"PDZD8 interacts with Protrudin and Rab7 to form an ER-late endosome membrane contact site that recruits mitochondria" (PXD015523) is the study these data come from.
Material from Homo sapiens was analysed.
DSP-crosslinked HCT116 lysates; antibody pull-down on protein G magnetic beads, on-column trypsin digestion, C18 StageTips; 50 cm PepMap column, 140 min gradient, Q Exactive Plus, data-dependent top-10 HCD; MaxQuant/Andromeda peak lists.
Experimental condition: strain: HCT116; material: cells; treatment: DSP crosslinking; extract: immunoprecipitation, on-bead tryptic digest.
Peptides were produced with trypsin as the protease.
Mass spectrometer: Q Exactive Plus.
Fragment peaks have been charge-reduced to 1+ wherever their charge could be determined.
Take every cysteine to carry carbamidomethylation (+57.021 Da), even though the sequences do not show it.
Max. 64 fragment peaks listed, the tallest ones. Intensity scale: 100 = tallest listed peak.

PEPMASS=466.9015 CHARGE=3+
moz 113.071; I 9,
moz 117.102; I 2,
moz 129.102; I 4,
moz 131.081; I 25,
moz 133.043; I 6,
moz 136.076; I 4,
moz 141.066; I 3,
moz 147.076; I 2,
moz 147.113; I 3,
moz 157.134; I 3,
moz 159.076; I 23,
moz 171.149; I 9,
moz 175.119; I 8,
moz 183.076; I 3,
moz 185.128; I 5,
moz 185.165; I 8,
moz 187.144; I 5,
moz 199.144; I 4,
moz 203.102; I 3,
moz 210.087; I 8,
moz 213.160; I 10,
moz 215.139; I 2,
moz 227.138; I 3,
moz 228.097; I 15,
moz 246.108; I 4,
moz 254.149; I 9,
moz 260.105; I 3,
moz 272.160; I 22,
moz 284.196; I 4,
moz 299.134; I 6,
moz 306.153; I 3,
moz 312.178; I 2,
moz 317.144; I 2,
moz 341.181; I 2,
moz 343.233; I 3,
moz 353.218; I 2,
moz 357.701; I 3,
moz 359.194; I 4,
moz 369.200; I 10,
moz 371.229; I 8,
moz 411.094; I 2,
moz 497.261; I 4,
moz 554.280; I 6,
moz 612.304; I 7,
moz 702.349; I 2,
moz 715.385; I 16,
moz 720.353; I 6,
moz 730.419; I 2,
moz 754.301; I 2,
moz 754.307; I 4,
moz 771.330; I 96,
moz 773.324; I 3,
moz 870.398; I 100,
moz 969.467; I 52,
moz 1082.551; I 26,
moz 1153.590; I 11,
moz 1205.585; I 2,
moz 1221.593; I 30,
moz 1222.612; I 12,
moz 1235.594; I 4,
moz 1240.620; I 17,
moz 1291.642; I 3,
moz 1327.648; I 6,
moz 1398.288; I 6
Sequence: ASSALVVCGGQGHR
How sure: 99%
Modified residues: only the fixed ones | Precursor mass error: -0.5 ppm | Explained intensity: 80% | Backbone bonds with an ion: 13 of 13 | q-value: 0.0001 | Protein: Rho guanine nucleotide exchange factor 10 (ARHGEF10, O15013) | Taxon: Homo sapiens | Precursor neutral mass: 1397.683 Da
Matched peaks: {"a2": 131.081, "imm. C(cam)": 133.043, "b2-H2O": 141.066, "internal-AL-CO": 157.134, "b2": 159.076, "internal-VV-CO": 171.149, "y1": 175.119, "internal-AL": 185.128, "internal-LV-CO": 185.165, "internal-VV": 199.144, "internal-LV": 213.160, "b3-H2O": 228.097, "b3": 246.108, "internal-SAL-H2O": 254.149, "internal-VC": 260.105, "internal-SAL": 272.160, "internal-ALV": 284.196, "b4-H2O": 299.134, "y6++": 306.153, "y2": 312.178, "b4": 317.144, "internal-SSAL": 359.194, "y3": 369.200, "internal-SALV": 371.229, "y4": 497.261, "y5": 554.280, "y12-NH3++": 612.304, "y7-NH3": 754.307, "y7": 771.330, "y8": 870.398, "y9": 969.467, "y10": 1082.551, "y11": 1153.590, "y12-H2O": 1222.612, "y12": 1240.620, "y13": 1327.648}